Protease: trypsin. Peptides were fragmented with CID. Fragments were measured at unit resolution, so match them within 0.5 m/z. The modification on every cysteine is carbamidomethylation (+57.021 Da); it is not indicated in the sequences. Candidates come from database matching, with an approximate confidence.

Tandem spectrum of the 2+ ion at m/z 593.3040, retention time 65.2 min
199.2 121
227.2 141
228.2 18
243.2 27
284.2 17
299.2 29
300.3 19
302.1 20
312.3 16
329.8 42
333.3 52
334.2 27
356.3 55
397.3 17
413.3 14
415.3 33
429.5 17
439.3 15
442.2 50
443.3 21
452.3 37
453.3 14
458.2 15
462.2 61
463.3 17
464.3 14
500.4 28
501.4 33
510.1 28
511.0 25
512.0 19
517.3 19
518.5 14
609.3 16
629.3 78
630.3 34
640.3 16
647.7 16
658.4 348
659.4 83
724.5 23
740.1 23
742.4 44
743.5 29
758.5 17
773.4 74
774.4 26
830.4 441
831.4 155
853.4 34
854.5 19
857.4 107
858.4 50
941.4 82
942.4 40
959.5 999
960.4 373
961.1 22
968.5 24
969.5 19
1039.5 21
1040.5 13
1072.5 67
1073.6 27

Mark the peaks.
333.3 is y(3) +GEK, 462.2 is y(4) +E, 658.4 is y(6) +PV, 329.8 is y(6) 2+, 773.4 is y(7) +D, 830.4 is y(8) +G, 959.5 is y(9) +E, 1072.5 is y(10) +L, 227.2 is b(2) +IL, 356.3 is b(3) +E, 724.5 is b(7), 853.4 is b(8) +E, 1039.5 is b(10) +GE, 941.4 is y(9)-H2O, 199.2 is a(2), 500.4 is a(5), 463.3 is y(4) M+1, 659.4 is y(6) M+1, 774.4 is y(7) M+1, 831.4 is y(8) M+1, 854.5 is b(8) M+1, 960.4 is y(9) M+1, 1040.5 is b(10) M+1, 1073.6 is y(10) M+1

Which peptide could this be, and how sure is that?
ILEGDPVEGEK - 0.99

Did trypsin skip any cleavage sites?
Zero missed sites.

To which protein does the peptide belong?
Holliday junction branch migration complex subunit RuvB (ruvB, P61529, Bdellovibrio bacteriovorus), residues 4 to 14.